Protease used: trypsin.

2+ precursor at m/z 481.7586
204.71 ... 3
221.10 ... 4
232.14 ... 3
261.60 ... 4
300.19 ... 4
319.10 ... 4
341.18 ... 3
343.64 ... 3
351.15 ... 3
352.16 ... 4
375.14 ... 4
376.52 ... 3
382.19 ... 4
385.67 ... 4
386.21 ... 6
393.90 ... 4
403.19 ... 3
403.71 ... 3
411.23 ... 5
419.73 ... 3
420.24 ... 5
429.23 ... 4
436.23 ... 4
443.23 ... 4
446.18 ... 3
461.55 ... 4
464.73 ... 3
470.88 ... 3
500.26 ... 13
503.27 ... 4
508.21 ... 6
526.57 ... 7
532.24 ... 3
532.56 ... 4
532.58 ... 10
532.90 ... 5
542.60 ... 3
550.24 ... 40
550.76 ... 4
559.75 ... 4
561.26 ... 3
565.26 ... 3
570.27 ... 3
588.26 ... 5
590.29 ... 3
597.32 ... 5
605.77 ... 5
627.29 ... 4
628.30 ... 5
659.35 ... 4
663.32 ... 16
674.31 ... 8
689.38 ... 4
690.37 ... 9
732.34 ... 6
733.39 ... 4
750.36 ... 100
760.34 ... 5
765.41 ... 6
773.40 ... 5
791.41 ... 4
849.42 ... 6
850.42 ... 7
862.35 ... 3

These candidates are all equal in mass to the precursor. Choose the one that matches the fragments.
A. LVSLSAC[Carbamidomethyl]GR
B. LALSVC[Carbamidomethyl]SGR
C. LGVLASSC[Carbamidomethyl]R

LVSLSAC[Carbamidomethyl]GR, choice A.

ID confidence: near certain
Peak identities:
| m/z | ion |
|---|---|
| 232.14 | y2 |
| 550.24 | y5 |
| 663.32 | y6 |
| 750.36 | y7 |
| 849.42 | y8 |
| 300.19 | b3 |
| 375.14 | y3-NH3 |
| 446.18 | y4-NH3 |
| 732.34 | y7-H2O |
| 319.10 | internal SAC[Carbamidomethyl] |